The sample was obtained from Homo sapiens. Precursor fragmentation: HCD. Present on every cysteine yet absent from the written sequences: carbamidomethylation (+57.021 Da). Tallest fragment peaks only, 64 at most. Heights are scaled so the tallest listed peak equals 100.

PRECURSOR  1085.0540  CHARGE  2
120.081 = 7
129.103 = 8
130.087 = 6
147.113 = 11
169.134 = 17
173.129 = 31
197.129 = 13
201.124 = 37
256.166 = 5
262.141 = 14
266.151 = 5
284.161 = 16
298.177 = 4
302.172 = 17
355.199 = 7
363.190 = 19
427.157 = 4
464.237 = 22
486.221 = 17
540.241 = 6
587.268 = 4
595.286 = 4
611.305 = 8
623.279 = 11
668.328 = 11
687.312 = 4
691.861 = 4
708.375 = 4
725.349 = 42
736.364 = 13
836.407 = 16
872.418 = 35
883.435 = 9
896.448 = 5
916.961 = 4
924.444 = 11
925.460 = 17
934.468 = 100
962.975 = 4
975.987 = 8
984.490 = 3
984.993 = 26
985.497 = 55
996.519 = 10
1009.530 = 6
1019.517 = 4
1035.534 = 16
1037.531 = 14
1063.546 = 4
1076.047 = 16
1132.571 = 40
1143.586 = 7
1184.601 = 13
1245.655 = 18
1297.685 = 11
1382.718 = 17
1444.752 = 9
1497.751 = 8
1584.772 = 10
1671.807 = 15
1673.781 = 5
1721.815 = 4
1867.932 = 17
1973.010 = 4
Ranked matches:
1) SLTPVSSDHLFLFGGFTTDK (confidence 99%)
PTMs: none
Elemental formula: C100H149N23O31
Calculated monoisotopic mass: 2168.0790 Da
Error: +6.7 ppm
Share of listed intensity explained: 87%
Organism: Homo sapiens
Observed mass: 2168.093 Da
Stretches of unproven order: S1-L2, P4-V5
What each peak is: 120.081 is F immonium, 129.103 is y1-H2O, 130.087 is y1-NH3, 147.113 is y1, 169.134 is internal PV-CO, 173.129 is a2, 197.129 is internal PV, 201.124 is b2, 262.141 is y2, 284.161 is b3-H2O, 298.177 is internal TPV, 302.172 is b3, 363.190 is y3, 427.157 is internal SSDH, 464.237 is y4, 486.221 is internal PVSSD, 611.305 is y5, 623.279 is internal PVSSDH, 668.328 is y6, 691.861 is y12^2, 725.349 is y7, 836.407 is y15^2, 872.418 is y8, 896.448 is a9, 924.444 is b9, 925.460 is y17-H2O^2, 934.468 is y17^2, 975.987 is y18-H2O^2, 984.993 is y18^2, 985.497 is y9, 1009.530 is a10, 1019.517 is b10-H2O, 1037.531 is b10, 1076.047 is prec-H2O^2, 1132.571 is y10, 1184.601 is b11, 1245.655 is y11, 1297.685 is b12, 1382.718 is y12, 1444.752 is b13, 1497.751 is y13, 1584.772 is y14, 1671.807 is y15, 1867.932 is y17